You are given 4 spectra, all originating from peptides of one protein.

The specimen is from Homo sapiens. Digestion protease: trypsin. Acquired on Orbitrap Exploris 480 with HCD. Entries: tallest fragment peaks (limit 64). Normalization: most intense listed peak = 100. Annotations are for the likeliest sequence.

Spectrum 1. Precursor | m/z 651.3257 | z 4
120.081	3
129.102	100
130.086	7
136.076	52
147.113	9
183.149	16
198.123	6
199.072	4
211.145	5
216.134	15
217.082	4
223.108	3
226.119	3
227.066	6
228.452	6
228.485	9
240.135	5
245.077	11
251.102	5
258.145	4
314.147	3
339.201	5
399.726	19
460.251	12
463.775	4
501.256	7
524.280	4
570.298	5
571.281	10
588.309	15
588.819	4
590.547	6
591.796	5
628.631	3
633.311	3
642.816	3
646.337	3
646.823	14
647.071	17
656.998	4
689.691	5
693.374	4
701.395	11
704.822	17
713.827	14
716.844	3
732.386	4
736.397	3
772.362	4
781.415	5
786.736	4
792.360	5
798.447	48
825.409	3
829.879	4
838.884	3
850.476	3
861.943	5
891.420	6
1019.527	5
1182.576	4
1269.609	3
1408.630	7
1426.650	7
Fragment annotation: 129.102 = y1-H2O, 136.076 = immonium Y, 798.447 = y7, 399.726 = y7^2, 647.071 = precursor-NH3^4, 704.822 = b11-H2O^2, 183.149 = internal PI-CO, 216.134 = internal SK, 588.309 = y5, 646.823 = precursor-H2O^4, 713.827 = b11^2, 460.251 = y4, 245.077 = b2, 701.395 = y6, 571.281 = y5-NH3, 147.113 = y1, 1408.630 = b11-H2O, 1426.650 = b11, 130.086 = y1-NH3, 501.256 = b8-H2O^2, 198.123 = internal SK-H2O, 227.066 = b2-H2O, 211.145 = internal PI, 251.102 = internal YS, 781.415 = y7-NH3, 1019.527 = b8, 339.201 = internal PIQ, 689.691 = y17^3, 732.386 = y18^3, 588.819 = y10^2, 829.879 = b13-H2O^2, 524.280 = internal PIQGQ, 217.082 = a2, 463.775 = y8^2, 258.145 = y2-NH3, 786.736 = y19^3, 838.884 = b13^2, 646.337 = y11^2, 314.147 = internal QGQ, 223.108 = internal YS-CO
What it could be: {"EDYKVRIDEYDYSKPIQGQQK": "99%"}

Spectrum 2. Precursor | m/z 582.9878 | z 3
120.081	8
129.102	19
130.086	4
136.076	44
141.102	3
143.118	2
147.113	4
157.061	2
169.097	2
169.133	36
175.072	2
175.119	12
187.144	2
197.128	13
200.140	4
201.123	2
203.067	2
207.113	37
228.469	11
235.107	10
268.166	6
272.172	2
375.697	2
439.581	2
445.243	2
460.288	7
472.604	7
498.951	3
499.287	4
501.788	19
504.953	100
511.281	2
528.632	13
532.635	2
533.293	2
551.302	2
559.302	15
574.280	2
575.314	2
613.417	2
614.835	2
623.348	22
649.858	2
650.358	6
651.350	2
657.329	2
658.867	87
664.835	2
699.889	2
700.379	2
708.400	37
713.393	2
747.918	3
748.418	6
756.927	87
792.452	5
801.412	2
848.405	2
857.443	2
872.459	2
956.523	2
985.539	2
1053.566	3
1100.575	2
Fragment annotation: 504.953 = y14^3, 756.927 = y14^2, 658.867 = y12^2, 136.076 = immonium Y, 207.113 = a2, 708.400 = y13^2, 169.133 = internal PV-CO, 623.348 = y11^2, 501.788 = y9^2, 559.302 = y10^2, 197.128 = internal PV, 528.632 = y15^3, 175.119 = y1, 235.107 = b2, 460.288 = y4, 472.604 = y13^3, 268.166 = internal APV, 748.418 = y14-NH3^2, 650.358 = y12-NH3^2, 792.452 = y15^2, 200.140 = internal AK, 747.918 = y14-H2O^2, 141.102 = internal AP-CO, 169.097 = internal AP, 649.858 = y12-H2O^2, 1100.575 = y10-NH3, 872.459 = y8-NH3, 575.314 = y5, 699.889 = y13-NH3^2, 614.835 = y11-NH3^2, 445.243 = y8^2, 985.539 = y9-NH3
What it could be: {"YAPVAKDLASRDVVSR": "99%"}

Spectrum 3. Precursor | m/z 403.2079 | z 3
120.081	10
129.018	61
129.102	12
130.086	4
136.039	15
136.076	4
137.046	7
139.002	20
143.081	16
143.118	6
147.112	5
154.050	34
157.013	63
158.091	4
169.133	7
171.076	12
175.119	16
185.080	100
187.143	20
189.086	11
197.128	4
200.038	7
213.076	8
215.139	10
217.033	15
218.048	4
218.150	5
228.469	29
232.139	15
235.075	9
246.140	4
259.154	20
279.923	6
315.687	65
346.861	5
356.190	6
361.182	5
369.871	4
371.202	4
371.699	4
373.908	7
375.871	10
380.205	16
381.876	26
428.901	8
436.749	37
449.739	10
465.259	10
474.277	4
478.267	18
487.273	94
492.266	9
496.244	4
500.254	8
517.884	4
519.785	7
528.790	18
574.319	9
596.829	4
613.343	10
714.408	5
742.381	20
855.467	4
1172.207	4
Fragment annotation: 487.273 = y8^2, 315.687 = y5^2, 436.749 = y7^2, 381.876 = precursor-CH4SO^3, 742.381 = y6-NH3, 478.267 = y8-H2O^2, 380.205 = y6^2, 175.119 = y1, 232.139 = y2, 171.076 = b2-CH4SO, 613.343 = y5-NH3, 235.075 = b2, 500.254 = y4-NH3, 361.182 = y3, 371.202 = y6-H2O^2, 158.091 = y1-NH3, 855.467 = y7-NH3
What it could be: {"SM[+15.9949]TLEIREGR": "99%"}

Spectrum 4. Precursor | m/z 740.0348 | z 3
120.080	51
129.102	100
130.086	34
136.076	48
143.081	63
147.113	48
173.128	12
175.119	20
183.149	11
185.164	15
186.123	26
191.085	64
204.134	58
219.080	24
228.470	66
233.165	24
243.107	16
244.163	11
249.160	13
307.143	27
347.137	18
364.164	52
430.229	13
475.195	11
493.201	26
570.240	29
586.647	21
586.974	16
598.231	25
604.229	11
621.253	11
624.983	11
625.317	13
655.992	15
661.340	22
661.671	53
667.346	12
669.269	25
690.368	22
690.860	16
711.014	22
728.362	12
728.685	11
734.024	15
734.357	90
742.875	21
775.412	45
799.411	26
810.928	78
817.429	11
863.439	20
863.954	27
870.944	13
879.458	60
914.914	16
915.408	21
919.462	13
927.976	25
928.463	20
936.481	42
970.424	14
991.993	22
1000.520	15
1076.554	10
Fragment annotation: 129.102 = y1-H2O, 734.357 = y7, 810.928 = y16^2, 191.085 = a2, 143.081 = internal AA, 879.458 = y17^2, 204.134 = y2, 364.164 = y4, 120.080 = immonium F, 147.113 = y1, 775.412 = y15^2, 936.481 = y18^2, 130.086 = y1-NH3, 307.143 = y3, 186.123 = y2-H2O, 799.411 = b15^2, 493.201 = y5, 669.269 = b6, 927.976 = b17^2, 598.231 = b5, 219.080 = b2, 991.993 = y19-NH3^2, 690.368 = y13^2, 742.875 = b14^2, 863.439 = b16^2, 347.137 = b3, 243.107 = internal QN, 734.024 = precursor-H2O^3, 1000.520 = y19^2, 919.462 = b17-NH3^2, 870.944 = y17-NH3^2, 667.346 = y19^3, 604.229 = y6-NH3, 475.195 = y5-H2O, 1076.554 = y11
What it could be: {"SMQNHAAVFRVGSVLQEGCGK": "99%"}

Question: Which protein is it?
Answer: Succinate dehydrogenase [ubiquinone] flavoprotein subunit, mitochondrial (SDHA, P31040).

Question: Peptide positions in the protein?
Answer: YAPVAKDLASRDVVSR (330-345), SMTLEIREGR (346-355), SMQNHAAVFRVGSVLQEGCGK (518-538), EDYKVRIDEYDYSKPIQGQQK (595-615).

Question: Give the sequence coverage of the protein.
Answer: They account for 68 of the protein's 664 residues (10%).